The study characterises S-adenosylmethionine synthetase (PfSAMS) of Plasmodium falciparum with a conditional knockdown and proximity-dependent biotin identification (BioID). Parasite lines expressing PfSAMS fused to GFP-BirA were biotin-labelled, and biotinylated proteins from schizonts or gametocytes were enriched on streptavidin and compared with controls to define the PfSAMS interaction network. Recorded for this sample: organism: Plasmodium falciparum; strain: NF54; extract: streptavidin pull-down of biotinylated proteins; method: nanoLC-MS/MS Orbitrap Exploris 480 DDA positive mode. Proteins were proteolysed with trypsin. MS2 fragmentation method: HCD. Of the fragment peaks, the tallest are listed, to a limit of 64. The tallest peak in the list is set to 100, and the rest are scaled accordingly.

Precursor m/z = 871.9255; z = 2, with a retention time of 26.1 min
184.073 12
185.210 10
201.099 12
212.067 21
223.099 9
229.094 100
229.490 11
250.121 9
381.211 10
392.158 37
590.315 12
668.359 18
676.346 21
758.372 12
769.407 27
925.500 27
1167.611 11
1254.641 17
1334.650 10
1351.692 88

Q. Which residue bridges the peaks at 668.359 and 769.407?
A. The interval measures 101.048 and matches threonine (T), residue mass 101.048.

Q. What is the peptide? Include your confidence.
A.
* NNYPSNQGVTSLSFSK (secure, 99%)

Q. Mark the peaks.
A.
y3 381.211
y6 668.359
y7 769.407
y9 925.500
y11 1167.611
y12 1254.641
y13 1351.692
y13++ 676.346
b2 229.094
b3 392.158
y13-NH3 1334.650
b2-NH3 212.067
a2 201.099